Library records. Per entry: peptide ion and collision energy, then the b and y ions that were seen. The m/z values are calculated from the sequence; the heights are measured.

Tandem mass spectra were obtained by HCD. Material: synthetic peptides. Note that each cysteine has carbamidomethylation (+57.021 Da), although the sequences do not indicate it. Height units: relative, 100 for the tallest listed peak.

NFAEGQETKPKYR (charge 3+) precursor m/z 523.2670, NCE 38
175.119=15 = y1
262.119=17 = b2
282.169=5 = y4^2
333.156=8 = b3
338.182=8 = y2
346.216=3 = y5^2
396.740=6 = y6^2
461.261=5 = y7^2
466.277=5 = y3
525.291=4 = y8^2
553.801=45 = y9^2
563.330=100 = y4
618.323=29 = y10^2
653.841=34 = y11^2
691.425=16 = y5
727.375=2 = y12^2
792.473=26 = y6
921.515=18 = y7
1049.574=2 = y8
1106.595=8 = y9

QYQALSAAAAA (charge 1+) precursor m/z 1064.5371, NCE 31
292.129=67 = b2
420.188=94 = b3
491.225=100 = b4
604.309=52 = b5
833.415=31 = b8

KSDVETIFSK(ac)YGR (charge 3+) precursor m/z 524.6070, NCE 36
175.119=9 = y1
232.140=13 = y2
283.158=1 = y4^2
326.674=4 = y5^2
331.161=5 = b3
387.206=8 = b7^2
395.204=45 = y3
400.208=6 = y6^2
430.230=10 = b4
559.272=16 = b5
565.309=31 = y4
652.341=100 = y5
660.320=33 = b6
773.404=22 = b7
799.410=95 = y6
912.494=4 = y7
920.472=3 = b8
1013.541=3 = y8

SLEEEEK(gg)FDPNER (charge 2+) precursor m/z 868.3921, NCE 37
175.119=11 = y1
201.123=15 = b2
330.166=5 = b3
459.209=2 = b4
515.257=100 = y4
630.284=11 = y5
777.353=15 = y6
1019.490=11 = y7
1148.533=9 = y8
1277.576=6 = y9
1535.661=2 = y11

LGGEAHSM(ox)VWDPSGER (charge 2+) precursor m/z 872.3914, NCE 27
175.119=5 = y1
361.183=2 = y3
428.214=2 = b5
448.215=1 = y4
545.268=100 = y5
565.273=18 = b6
652.305=7 = b7
658.788=12 = y11^2
660.295=7 = y6
694.307=9 = y12^2
787.339=5 = y14^2
799.340=5 = b8
815.849=10 = y15^2
846.374=13 = y7
898.409=7 = b9
945.442=7 = y8
1084.488=5 = b10
1092.478=5 = y9
1179.510=15 = y10
1199.515=37 = b11
1316.569=5 = y11
1569.664=2 = b15

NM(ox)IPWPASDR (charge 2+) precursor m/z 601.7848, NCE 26
175.119=2 = y1
262.086=59 = b2
375.170=25 = b3
414.704=5 = y7^2
471.246=3 = y8^2
545.268=13 = y5
658.302=1 = b5
731.347=3 = y6
828.400=100 = y7
941.484=13 = y8

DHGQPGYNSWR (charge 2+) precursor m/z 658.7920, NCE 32
175.119=9 = y1
253.093=75 = b2
310.115=26 = b3
361.198=1 = y2
438.173=32 = b4
440.209=2 = y7^2
448.230=2 = y3
562.273=4 = y4
601.279=9 = y10^2
725.337=1 = y5
782.358=6 = y6
879.411=100 = y7
1007.469=9 = y8
1064.491=46 = y9

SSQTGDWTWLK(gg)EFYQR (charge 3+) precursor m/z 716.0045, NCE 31
175.071=24 = b2
175.119=23 = y1
303.130=9 = b3
303.178=21 = y2
404.178=14 = b4
466.241=51 = y3
492.749=47 = y6^2
549.291=23 = y7^2
613.309=62 = y4
642.330=26 = y8^2
692.854=13 = y9^2
742.352=100 = y5
785.894=12 = y10^2
843.407=6 = y11^2
871.918=21 = y12^2
922.442=30 = y13^2
984.490=80 = y6
986.471=6 = y14^2
1097.574=43 = y7
1283.653=30 = y8
1384.701=12 = y9